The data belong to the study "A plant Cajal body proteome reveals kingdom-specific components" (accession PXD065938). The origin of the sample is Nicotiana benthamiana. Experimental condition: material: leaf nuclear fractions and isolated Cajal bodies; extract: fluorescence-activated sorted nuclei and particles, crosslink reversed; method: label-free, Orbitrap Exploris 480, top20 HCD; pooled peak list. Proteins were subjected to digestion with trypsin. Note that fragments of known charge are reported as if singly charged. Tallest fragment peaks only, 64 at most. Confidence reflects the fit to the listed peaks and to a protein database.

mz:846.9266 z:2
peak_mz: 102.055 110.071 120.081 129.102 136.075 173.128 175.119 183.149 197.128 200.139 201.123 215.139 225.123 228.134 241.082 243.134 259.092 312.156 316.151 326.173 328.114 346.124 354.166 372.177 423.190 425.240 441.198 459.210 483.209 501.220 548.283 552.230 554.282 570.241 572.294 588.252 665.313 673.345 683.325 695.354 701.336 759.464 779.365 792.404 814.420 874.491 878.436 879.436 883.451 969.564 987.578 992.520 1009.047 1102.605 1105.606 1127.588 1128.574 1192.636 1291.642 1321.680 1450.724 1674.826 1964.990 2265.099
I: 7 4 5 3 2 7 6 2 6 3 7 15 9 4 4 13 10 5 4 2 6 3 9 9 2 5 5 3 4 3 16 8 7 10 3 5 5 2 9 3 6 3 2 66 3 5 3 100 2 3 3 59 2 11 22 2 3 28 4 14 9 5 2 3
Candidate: ELEESLLSPFPFER (near certain, 99%)
Mods: none; Monoisotopic mass: 1691.8407 Da; Precursor error: -1.2 ppm; Intensity explained: 80%; Observed mass: 1691.839 Da; Order not fixed by the main ion series: E1-L2, P11-E13
Interpreted peaks: y7 (879.436) | y6 (792.404) | y8 (992.520) | y10 (1192.636) | y9 (1105.606) | y4 (548.283) | a2 (215.139) | y11 (1321.680) | b2 (243.134) | int EE (259.092) | b5-H2O (570.241) | b3-H2O (354.166) | b3 (372.177) | y12 (1450.724) | b6-H2O (683.325) | b2-H2O (225.123) | int SL-CO (173.128) | a1 (102.055) | int SL (201.123) | y1 (175.119) | b6 (701.336) | int EES-H2O (328.114) | F immonium (120.081) | b5 (588.252) | int EE-H2O (241.082) | b4-H2O (483.209) | int LEES (459.210) | b4 (501.220) | b7 (814.420) | int EES (346.124) | y5 (695.354) | a6 (673.345)